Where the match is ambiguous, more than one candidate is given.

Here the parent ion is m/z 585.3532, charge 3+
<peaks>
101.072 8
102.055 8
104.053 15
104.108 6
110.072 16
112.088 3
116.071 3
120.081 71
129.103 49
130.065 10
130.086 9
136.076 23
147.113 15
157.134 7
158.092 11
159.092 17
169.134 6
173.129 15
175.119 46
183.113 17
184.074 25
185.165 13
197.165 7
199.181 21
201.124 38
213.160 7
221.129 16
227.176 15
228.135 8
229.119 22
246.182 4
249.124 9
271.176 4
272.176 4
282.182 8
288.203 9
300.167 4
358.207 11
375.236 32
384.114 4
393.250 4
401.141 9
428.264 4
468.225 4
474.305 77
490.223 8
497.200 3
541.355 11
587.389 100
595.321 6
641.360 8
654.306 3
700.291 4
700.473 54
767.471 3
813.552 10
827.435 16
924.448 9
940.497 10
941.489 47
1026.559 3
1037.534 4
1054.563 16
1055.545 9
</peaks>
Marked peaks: 112.09 is immonium R-NH3; 158.09 is y1-NH3; 159.09 is immonium W; 173.13 is internal SL-CO; 175.12 is y1; 183.11 is internal SL-H2O; 185.17 is internal LV-CO; 199.18 is internal II-CO; 201.12 is internal SL; 213.16 is internal LV; 227.18 is internal II; 228.14 is internal IN; 229.12 is internal DI; 271.18 is b4++; 288.20 is y2; 358.21 is y3-NH3; 375.24 is y3; 401.14 is internal NNGD; 428.26 is b3; 474.31 is y4; 541.36 is b4; 587.39 is y5; 700.47 is y6; 813.55 is y7; 924.45 is b8-NH3; 941.49 is b8; 1037.53 is b9-NH3; 1054.56 is b9
Proposed peptide: KIWINNGDIILVSLR
Confidence: 90%
Alternative assignments: none
Modifications: none; Calculated monoisotopic mass: 1753.0250 Da; Precursor error: +7.2 ppm; Backbone bonds with an ion: 9 of 14; Protein: Eukaryotic translation initiation factor 1A (NCU07437, Q7SF16); Location: 68-82

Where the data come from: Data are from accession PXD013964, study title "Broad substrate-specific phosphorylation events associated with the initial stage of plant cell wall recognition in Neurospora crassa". This sample is of Neurospora crassa origin. The sample: strain: FGSC 2489; genotype: wild type; medium: Vogel's salts, pre-grown on 2% sucrose; treatment: D-galacturonic acid + L-rhamnose; dose: 1 mM each; time: 2 minute. The protease here was trypsin. Instrument used: Q Exactive.